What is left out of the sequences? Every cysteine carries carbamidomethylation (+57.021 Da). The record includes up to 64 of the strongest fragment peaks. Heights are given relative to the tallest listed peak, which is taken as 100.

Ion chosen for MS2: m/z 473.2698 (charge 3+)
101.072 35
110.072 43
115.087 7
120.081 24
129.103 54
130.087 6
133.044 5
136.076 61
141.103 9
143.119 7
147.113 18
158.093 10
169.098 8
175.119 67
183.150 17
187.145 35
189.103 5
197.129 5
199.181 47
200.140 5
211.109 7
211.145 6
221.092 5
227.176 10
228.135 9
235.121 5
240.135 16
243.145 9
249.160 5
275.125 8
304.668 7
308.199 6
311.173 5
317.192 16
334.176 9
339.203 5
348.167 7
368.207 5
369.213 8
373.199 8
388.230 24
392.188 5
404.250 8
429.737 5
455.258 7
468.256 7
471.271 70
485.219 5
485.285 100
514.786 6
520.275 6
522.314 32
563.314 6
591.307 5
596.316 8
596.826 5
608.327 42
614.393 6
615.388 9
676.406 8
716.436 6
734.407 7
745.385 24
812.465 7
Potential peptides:
  IIYGILHHPAQR (confidence 0.90)
Formula: C66H104N20O15; Matched intensity: 48%; Bonds covered: 7 of 11; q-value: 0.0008; Protein match: NIMA-interacting protein TinC (NCU03125, Q7SFX0); Protein positions: 507-518; Species: Neurospora crassa; Neutral mass: 1416.788 Da; Order not fixed by the main ion series: G4-I5, P9-Q11
Peaks accounted for: immonium Q (101.072), immonium H (110.072), immonium Y (136.076), internal PA-CO (141.103), y1-NH3 (158.093), internal PA (169.098), y1 (175.119), a2 (199.181), internal YG (221.092), b2 (227.176), internal HP (235.121), internal HH (275.125), y5++ (304.668), internal IYG (334.176), y6++ (373.199), y7++ (429.737), y4 (471.271), y9++ (514.786), y5-NH3 (591.307), y10++ (596.316), y5 (608.327), y6 (745.385)

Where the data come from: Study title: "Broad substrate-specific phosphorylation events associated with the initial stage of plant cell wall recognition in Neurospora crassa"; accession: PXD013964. The sample under study is from Neurospora crassa. Recorded for this sample: strain: FGSC 2489; genotype: wild type; medium: Vogel's salts, pre-grown on 2% sucrose; treatment: D-xylose; dose: 2 mM; time: 2 minute. Peptides were generated by digestion with trypsin. Which instrument? Q Exactive.